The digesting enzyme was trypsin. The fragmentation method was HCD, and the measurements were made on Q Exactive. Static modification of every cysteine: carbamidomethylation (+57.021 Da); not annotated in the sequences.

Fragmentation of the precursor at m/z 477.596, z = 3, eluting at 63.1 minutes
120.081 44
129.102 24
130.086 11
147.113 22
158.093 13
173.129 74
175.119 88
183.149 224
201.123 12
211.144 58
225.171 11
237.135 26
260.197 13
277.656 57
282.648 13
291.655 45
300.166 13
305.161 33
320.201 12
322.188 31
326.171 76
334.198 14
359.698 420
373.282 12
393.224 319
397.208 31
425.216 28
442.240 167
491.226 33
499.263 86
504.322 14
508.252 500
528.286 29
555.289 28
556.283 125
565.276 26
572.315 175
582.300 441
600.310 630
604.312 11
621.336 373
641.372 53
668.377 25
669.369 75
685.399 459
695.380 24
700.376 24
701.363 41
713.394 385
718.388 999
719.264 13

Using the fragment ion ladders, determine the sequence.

Charge 3+ and m/z 477.596 put the neutral mass of the precursor at 1429.766 Da.

From the C-terminus, the y series, with water plus one proton (19.018) as its origin:
y1 175.119: +156.101 = R
y2 322.188: +147.069 = F
y3 393.224: +71.036 = A
y4 508.252: +115.028 = D
y5 621.336: +113.084 = L/I
y6 718.388: +97.052 = P
Difference between MH+ and the last y ion: 712.39 = a gap of unknown composition

The b ladder begins at 1.007 (a proton) and is read from the N-terminus:
b? 442.240: +441.233 = a gap of unknown composition
b? 499.263: +57.023 = G
b? 600.310: +101.047 = T
b? 713.394: +113.084 = L/I

Combined: (441.233 Da)GTLPLDAFR. These steps give only the mass of each gap. I and L are not distinguished.

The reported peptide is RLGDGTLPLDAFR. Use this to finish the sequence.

Gap 441.233 -> RLGD (441.234)
The whole peptide comes to 1429.768 Da, against 1429.766 measured.

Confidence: confident, 99%
Assignments:
175.119	y1 +R
322.188	y2 +F
393.224	y3 +A
508.252	y4 +D
621.336	y5 +L
718.388	y6 +P
359.698	y6++
442.240	b4
499.263	b5 +G
600.310	b6 +T
713.394	b7 +L
158.093	y1-NH3
305.161	y2-NH3
491.226	y4-NH3
604.312	y5-NH3
700.376	y6-H2O
701.363	y6-NH3
425.216	b4-NH3
582.300	b6-H2O
291.655	b6-H2O++
695.380	b7-H2O
572.315	a6
685.399	a7
183.149	LP-CO internal
211.144	LP internal
326.171	PLD internal
397.208	PLDA internal
120.081	imm F